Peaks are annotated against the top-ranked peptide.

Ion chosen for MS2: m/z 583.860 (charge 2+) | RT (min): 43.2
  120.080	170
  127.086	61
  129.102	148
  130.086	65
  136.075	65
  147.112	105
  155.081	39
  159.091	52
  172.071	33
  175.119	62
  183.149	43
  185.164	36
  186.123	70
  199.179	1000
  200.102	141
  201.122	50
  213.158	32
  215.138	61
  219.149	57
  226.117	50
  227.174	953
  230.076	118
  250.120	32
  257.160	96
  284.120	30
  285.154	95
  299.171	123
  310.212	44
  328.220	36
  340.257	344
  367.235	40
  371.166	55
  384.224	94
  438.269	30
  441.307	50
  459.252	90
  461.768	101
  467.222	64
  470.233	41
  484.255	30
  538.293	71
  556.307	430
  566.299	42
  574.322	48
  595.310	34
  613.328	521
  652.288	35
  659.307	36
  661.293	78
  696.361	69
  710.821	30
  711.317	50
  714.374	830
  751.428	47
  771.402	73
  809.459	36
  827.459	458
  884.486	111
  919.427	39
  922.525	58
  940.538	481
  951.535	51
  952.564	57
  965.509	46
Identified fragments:
- y1, 147.112
- y5, 459.252
- y6, 556.307
- y7, 613.328
- y8, 714.374
- y9, 827.459
- y10, 940.538
- b2, 227.174
- b3, 340.257
- y1-H2O, 129.102
- y1-NH3, 130.086
- y2-H2O, 186.123
- y6-H2O, 538.293
- y8-H2O, 696.361
- y10-H2O, 922.525
- y10-H2O++, 461.768
- a2, 199.179
- internal-GP-CO, 127.086
- internal-GP, 155.081
- internal-LT, 215.138
- internal-LLT-H2O, 310.212
- internal-LLT, 328.220
- internal-ILLT, 441.307
Peptide matches:
- LILLTGPPGTGK: almost certain
Theoretical neutral mass: 1165.7071 Da
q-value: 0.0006
Protein match: Putative pachytene checkpoint protein 2 (pch-2, Q09535)
Neutral mass: 1165.705 Da
Order taken from the database: P8-G11

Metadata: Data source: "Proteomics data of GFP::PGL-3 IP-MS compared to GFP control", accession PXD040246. Organism(s): Caenorhabditis elegans. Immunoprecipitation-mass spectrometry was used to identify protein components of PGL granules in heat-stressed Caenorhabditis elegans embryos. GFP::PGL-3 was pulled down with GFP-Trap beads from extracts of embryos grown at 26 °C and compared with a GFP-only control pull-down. Digest: trypsin. Spectra from Orbitrap Exploris 480, fragmentation method HCD.